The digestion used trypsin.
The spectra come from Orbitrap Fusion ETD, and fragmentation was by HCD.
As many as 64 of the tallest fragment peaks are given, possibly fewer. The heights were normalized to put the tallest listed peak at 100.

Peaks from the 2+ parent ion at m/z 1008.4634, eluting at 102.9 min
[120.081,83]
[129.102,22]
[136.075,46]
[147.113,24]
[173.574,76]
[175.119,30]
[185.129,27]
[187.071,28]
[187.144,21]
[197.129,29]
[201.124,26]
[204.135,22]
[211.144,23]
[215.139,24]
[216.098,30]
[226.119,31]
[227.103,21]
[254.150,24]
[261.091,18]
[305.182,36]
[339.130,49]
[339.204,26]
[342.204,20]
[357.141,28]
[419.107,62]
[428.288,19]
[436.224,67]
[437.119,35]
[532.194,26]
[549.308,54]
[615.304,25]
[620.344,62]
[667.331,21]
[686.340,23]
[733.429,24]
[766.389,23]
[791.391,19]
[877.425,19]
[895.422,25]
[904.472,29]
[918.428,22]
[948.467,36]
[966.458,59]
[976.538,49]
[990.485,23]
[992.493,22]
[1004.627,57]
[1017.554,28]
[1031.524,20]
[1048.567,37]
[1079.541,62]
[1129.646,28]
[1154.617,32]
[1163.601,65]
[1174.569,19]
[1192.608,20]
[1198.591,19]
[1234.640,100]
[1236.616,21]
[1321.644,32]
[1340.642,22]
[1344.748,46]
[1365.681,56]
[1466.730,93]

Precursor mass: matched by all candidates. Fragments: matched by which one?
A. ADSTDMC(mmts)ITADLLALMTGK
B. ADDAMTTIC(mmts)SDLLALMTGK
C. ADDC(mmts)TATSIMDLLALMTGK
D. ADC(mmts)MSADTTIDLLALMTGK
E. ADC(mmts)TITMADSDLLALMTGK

Result: E, ADC(mmts)TITMADSDLLALMTGK. Counting the matched b and y ions gives 8 for A, 9 for B, 8 for C, 8 for D and 14 for E.

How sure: 99%
What each peak is: 129.102: y1-H2O+, 147.113: y1+, 187.071: b2+, 204.135: y2+, 305.182: y3+, 342.204: DLL internal, 419.107: b4-H2O+, 436.224: y4+, 437.119: b4+, 532.194: b5-H2O+, 549.308: y5+, 620.344: y6+, 733.429: y7+, 1048.567: y10+, 1163.601: y11+, 1234.640: y12+, 1365.681: y13+, 1466.730: y14+